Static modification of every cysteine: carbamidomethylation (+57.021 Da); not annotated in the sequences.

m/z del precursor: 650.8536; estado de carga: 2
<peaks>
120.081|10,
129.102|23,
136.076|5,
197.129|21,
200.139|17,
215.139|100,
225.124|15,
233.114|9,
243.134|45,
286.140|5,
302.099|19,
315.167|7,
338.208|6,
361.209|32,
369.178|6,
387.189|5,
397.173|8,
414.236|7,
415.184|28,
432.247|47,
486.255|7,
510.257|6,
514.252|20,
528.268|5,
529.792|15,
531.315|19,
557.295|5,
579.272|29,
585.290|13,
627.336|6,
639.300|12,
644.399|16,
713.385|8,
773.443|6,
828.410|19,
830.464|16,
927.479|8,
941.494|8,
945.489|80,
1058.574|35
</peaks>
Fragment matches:
* 200.139 = int(AK)
* 215.139 = a2
* 225.124 = b2-H2O
* 233.114 = y2
* 243.134 = b2
* 286.140 = int(LN[Deamidated]G)
* 302.099 = int(N[Deamidated]GE)
* 315.167 = int(AKD)
* 338.208 = b3-H2O
* 361.209 = y3
* 414.236 = y4-H2O
* 415.184 = int(LN[Deamidated]GE)
* 432.247 = y4
* 510.257 = b5-H2O
* 528.268 = b5
* 529.792 = y10^2
* 531.315 = y5
* 639.300 = b6-H2O
* 644.399 = y6
* 773.443 = y7
* 830.464 = y8
* 927.479 = y9-H2O
* 945.489 = y9
* 1058.574 = y10
ID: ELLN[Deamidated]GELVAKDV, 0.99
PTMs: deamidation on N4 | Calculated monoisotopic mass: 1299.6922 Da | Precursor mass error: +0.3 ppm | Share of listed intensity explained: 74% | Order not shown by the fragments: E1-L2, D11-V12

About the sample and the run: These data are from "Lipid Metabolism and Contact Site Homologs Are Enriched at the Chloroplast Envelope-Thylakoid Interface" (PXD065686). Material from Lathyrus oleraceus was analysed. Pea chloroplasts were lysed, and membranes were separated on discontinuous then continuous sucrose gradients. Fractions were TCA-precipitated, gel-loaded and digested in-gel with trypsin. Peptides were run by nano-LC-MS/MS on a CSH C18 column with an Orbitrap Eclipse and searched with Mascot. Recorded for this sample: material: chloroplast membrane fraction; extract: sucrose gradient membrane fraction, in-gel tryptic digest. enzyme=trypsin. The instrument used was Orbitrap Eclipse.